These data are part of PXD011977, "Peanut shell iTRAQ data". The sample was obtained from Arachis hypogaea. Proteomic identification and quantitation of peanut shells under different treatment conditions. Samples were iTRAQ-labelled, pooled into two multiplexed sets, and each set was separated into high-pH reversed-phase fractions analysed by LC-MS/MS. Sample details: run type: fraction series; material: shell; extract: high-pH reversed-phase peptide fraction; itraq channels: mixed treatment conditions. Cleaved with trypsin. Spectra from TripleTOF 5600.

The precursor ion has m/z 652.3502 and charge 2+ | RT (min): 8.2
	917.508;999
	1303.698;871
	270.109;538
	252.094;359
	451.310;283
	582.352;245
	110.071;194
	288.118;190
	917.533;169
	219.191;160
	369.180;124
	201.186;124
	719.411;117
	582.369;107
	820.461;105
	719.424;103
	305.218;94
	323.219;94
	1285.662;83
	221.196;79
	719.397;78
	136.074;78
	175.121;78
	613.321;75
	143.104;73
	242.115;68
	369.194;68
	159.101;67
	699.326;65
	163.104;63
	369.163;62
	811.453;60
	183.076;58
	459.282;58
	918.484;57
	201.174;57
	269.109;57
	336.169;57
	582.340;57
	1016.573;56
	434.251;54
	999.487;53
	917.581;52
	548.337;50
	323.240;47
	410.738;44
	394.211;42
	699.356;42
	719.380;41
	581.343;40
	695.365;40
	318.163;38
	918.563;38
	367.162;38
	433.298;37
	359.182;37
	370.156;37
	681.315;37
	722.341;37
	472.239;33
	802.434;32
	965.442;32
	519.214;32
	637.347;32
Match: (ac)-ASSVPTHMK(itraq8), probability 99%
Formula: C49[13C]7H94N15[15N]O17S | Precursor mass error: -3.9 ppm | Backbone bonds with an ion: 6 of 8 | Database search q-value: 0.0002 | Source protein: Enoyl reductase (ER) domain-containing protein (Ahy_B06g085054, A0A444YTE4) | Species: Arachis hypogaea | Observed mass: 1302.686 Da | Order not fixed by the main ion series: A1-S3
Annotation:
	917.508;999 (y5)
	1303.698;871 (none)
	270.109;538 (b3-H2O)
	252.094;359 (none)
	451.310;283 (y1)
	582.352;245 (y2)
	110.071;194 (immonium H)
	288.118;190 (b3)
	917.533;169 (none)
	219.191;160 (none)
	369.180;124 (b4-H2O)
	201.186;124 (none)
	719.411;117 (none)
	582.369;107 (none)
	820.461;105 (y4)
	719.424;103 (y3)
	305.218;94 (none)
	323.219;94 (none)
	1285.662;83 (none)
	221.196;79 (none)
	719.397;78 (none)
	136.074;78 (none)
	175.121;78 (none)
	613.321;75 (none)
	143.104;73 (none)
	242.115;68 (none)
	369.194;68 (none)
	159.101;67 (none)
	699.326;65 (none)
	163.104;63 (none)
	369.163;62 (none)
	811.453;60 (none)
	183.076;58 (b2-H2O)
	459.282;58 (none)
	918.484;57 (none)
	201.174;57 (none)
	269.109;57 (none)
	336.169;57 (none)
	582.340;57 (none)
	1016.573;56 (y6)
	434.251;54 (none)
	999.487;53 (none)
	917.581;52 (none)
	548.337;50 (none)
	323.240;47 (none)
	410.738;44 (y4²⁺)
	394.211;42 (none)
	699.356;42 (none)
	719.380;41 (none)
	581.343;40 (none)
	695.365;40 (none)
	318.163;38 (none)
	918.563;38 (none)
	367.162;38 (none)
	433.298;37 (none)
	359.182;37 (none)
	370.156;37 (none)
	681.315;37 (none)
	722.341;37 (b7)
	472.239;33 (none)
	802.434;32 (y4-H2O)
	965.442;32 (none)
	519.214;32 (none)
	637.347;32 (none)